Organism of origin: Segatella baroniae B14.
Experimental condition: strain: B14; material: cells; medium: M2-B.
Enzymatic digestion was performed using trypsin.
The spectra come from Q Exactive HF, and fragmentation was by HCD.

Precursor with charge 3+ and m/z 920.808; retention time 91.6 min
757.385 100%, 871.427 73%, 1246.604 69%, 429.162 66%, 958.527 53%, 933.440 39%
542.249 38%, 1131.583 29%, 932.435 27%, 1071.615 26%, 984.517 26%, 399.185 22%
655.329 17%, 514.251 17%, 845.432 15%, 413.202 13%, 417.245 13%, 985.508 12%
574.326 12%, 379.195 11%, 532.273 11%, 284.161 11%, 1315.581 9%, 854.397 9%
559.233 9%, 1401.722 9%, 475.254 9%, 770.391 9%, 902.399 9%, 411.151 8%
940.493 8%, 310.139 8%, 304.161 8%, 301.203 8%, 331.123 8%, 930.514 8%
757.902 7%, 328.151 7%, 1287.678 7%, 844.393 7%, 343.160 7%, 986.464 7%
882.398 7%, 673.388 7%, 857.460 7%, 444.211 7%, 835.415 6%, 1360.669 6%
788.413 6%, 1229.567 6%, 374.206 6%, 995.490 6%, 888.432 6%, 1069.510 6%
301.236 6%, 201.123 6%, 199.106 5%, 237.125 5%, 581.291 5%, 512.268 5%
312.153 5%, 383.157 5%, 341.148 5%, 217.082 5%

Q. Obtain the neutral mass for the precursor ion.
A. Subtract 1.00728 from the m/z and multiply the result by 3: 2759.402 Da.

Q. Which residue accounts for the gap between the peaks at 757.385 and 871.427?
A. The residue matching the gap of 114.042 is asparagine (N), residue mass 114.043.

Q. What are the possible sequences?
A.
  TPLYVVDGIITDNIDFLNPQDIER - 99%

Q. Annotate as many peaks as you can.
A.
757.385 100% y6, 871.427 73% y7, 1246.604 69% y10, 429.162 66% unknown, 958.527 53% b9, 933.440 39% unknown
542.249 38% unknown, 1131.583 29% y9, 932.435 27% unknown, 1071.615 26% b10, 984.517 26% y8, 399.185 22% unknown
655.329 17% unknown, 514.251 17% unknown, 845.432 15% b8, 413.202 13% unknown, 417.245 13% y3, 985.508 12% unknown
574.326 12% b5, 379.195 11% y6^2+, 532.273 11% y4, 284.161 11% unknown, 1315.581 9% unknown, 854.397 9% y7-17
559.233 9% unknown, 1401.722 9% b13, 475.254 9% b4, 770.391 9% unknown, 902.399 9% unknown, 411.151 8% unknown
940.493 8% unknown, 310.139 8% unknown, 304.161 8% y2, 301.203 8% unknown, 331.123 8% int. TDN, 930.514 8% unknown
757.902 7% unknown, 328.151 7% unknown, 1287.678 7% b12, 844.393 7% unknown, 343.160 7% int. DNI, 986.464 7% unknown
882.398 7% unknown, 673.388 7% b6, 857.460 7% unknown, 444.211 7% int. ITDN, 835.415 6% unknown, 1360.669 6% unknown
788.413 6% b7, 1229.567 6% y10-17, 374.206 6% int. PLY, 995.490 6% unknown, 888.432 6% unknown, 1069.510 6% unknown
301.236 6% unknown, 201.123 6% unknown, 199.106 5% b2, 237.125 5% unknown, 581.291 5% unknown, 512.268 5% unknown
312.153 5% unknown, 383.157 5% unknown, 341.148 5% int. PQD, 217.082 5% int. TD

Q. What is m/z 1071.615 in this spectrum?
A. The annotation at m/z 1071.615 is b10, which stands for the first 10 residues (TPLYVVDGII), charge 1+.

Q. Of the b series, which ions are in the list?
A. b2, b4, b5, b6, b7, b8, b9, b10, b12 and b13.